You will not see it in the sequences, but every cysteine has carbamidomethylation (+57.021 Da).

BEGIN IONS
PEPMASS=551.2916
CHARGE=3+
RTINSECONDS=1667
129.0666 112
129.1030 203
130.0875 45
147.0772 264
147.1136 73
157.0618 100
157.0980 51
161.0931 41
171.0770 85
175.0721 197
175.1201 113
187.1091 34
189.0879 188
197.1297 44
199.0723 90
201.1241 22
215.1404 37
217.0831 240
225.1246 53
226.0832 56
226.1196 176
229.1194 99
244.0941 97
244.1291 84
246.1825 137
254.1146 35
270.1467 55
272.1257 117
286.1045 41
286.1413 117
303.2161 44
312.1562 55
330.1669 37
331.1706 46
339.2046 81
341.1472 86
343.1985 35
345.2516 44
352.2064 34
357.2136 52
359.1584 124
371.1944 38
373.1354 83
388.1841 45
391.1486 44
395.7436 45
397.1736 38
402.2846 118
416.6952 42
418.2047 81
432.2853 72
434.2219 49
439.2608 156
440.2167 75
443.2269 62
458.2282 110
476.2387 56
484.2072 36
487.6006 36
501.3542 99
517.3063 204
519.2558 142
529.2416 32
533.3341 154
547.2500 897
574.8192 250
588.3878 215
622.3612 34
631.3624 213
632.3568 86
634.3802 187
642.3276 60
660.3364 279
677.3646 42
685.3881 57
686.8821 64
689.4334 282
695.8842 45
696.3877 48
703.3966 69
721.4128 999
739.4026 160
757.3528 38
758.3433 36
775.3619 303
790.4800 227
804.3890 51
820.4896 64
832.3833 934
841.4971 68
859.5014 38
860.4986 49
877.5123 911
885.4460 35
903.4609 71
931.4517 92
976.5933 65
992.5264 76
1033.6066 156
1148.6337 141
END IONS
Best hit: RSSSELN[Deamidated]GVSTTSVVK
ID confidence: 99%
Mods: deamidation on N7; Chemical formula: C67H118N20O28; Bond coverage: 13 of 15; Species: Homo sapiens
Fragment matches:
721.4128  y7
832.3833  b8
547.2500  b5
775.3619  b7
660.3364  b6
147.0772  internal SS-CO
217.0831  internal SE
129.1030  y1-H2O
175.0721  internal SS
189.0879  internal ST
634.3802  y6
226.1196  internal GVS-H2O
533.3341  y5
519.2558  a5
246.1825  y2
359.1584  internal N[Deamidated]GVS
286.1413  internal LN[Deamidated]G
272.1257  internal N[Deamidated]GV
157.0618  internal SS-H2O
229.1194  internal LN[Deamidated]
931.4517  b9
199.0723  internal SE-H2O
171.0770  internal ST-H2O
244.1291  internal GVS
418.2047  b4
992.5264  y10
147.1136  y1
432.2853  y4
903.4609  a9
703.3966  y7-H2O
820.4896  y8
642.3276  b6-H2O
312.1562  internal SEL-H2O
157.0980  internal GV
804.3890  a8
331.1706  b3
388.1841  b7^2
130.0875  y1-NH3
391.1486  internal SSSE
345.2516  y3
416.6952  b8^2
161.0931  internal ST-CO
757.3528  b7-H2O
330.1669  internal SEL
187.1091  internal VS
352.2064  y7-H2O^2
529.2416  b5-H2O
201.1241  internal LN[Deamidated]-CO

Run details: The origin of the sample is Homo sapiens. The enzyme used for digestion was trypsin. Fragmented by HCD.